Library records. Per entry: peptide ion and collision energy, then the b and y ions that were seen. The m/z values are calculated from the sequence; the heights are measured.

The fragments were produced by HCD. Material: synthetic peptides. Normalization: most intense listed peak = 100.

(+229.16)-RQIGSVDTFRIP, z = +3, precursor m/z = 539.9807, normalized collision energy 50
116.071 33 y1
193.639 16 b1^2
229.155 5 y2
257.669 12 b2^2
314.211 3 b3^2
342.721 8 b4^2
385.256 7 y3
386.237 9 b5^2
386.271 22 b1
435.772 8 b6^2
493.285 100 b7^2
514.330 4 b2
532.324 9 y4
543.809 7 b8^2
616.835 2 y11^2
617.343 2 b9^2
627.414 1 b3
633.372 24 y5
684.435 3 b4
748.399 11 y6
771.467 4 b5
847.467 2 y7
870.536 1 b6
934.499 2 y8
985.563 11 b7
991.521 3 y9
1086.610 1 b8
1104.605 1 y10

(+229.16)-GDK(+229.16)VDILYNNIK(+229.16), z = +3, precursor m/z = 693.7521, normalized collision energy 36
376.276 23 y1
402.219 7 b2
429.776 3 b4^2
487.290 100 b5^2
489.360 8 y2
543.832 29 b6^2
600.374 35 b7^2
603.403 10 y3
681.905 13 b8^2
717.446 15 y4
738.927 14 b9^2
795.948 15 b10^2
839.519 6 y10^2
852.490 4 b11^2
880.509 16 y5
973.572 5 b5
993.593 7 y6
1086.656 3 b6
1106.677 11 y7
1199.740 4 b7
1221.704 2 y8

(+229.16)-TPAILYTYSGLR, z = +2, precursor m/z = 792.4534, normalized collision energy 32
175.119 16 y1
288.203 1 y2
331.218 79 b1
345.224 2 y3
499.308 7 b3
595.320 3 y5
612.392 14 b4
627.348 2 y11^2
696.367 7 y6
725.476 12 b5
859.431 12 y7
888.539 8 b6
972.515 15 y8
989.587 5 b7
1085.599 7 y9
1152.650 2 b8
1156.636 5 y10
1239.682 3 b9
1253.689 100 y11
1296.704 3 b10
1409.788 4 b11

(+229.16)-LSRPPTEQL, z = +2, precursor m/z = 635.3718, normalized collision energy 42
132.102 17 y1
260.160 12 y2
342.224 5 b4^2
343.254 76 b1
389.203 2 y3
390.750 5 b5^2
430.286 36 b2
441.274 7 b6^2
505.795 52 b7^2
569.825 14 b8^2
586.387 17 b3
587.304 14 y5
684.356 100 y6
840.457 5 y7
927.489 24 y8
1010.583 5 b7

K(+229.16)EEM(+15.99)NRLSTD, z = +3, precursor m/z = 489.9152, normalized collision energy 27
134.045 78 y1
235.092 68 y2
244.158 12 b2^2
487.308 100 b2
491.219 22 y8^2
517.269 59 b6^2
573.811 73 b7^2
591.310 9 y5
616.350 37 b3
617.327 91 b8^2
667.850 42 b9^2
705.353 31 y6
852.388 19 y7

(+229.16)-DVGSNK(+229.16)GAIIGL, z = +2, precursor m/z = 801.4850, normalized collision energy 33
189.123 1 y2
302.207 2 y3
345.197 18 b1
444.266 8 b2
501.287 3 b3
530.314 8 b6^2
558.824 6 b7^2
579.856 1 y10^2
588.319 2 b4
594.343 54 b8^2
650.885 100 b9^2
702.362 2 b5
707.427 73 b10^2
735.938 20 b11^2
900.608 1 y7
1158.704 3 y10
1187.678 1 b8
1257.773 3 y11

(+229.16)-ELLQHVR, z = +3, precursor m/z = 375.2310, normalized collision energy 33
175.119 33 y1
206.127 20 y3^2
274.187 31 y2
326.698 1 y5^2
359.213 73 b1
411.246 52 y3
472.297 100 b2
539.305 22 y4
585.381 30 b3
652.389 2 y5
713.440 6 b4

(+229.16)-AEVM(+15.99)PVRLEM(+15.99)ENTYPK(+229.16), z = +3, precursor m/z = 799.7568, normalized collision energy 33
237.168 2 y2^2
301.207 15 b1
376.276 17 y1
430.250 26 b2
473.328 100 y2
514.792 7 b7^2
529.318 15 b3
635.855 11 b9^2
636.392 22 y3
676.354 15 b4
737.440 11 y4
773.406 37 b5
773.894 2 b11^2
830.915 2 b12^2
851.482 11 y5
861.458 13 y12^2
872.475 7 b6
881.439 4 b13^2
962.971 4 b14^2
980.525 4 y6
984.510 4 y14^2
1369.687 2 y9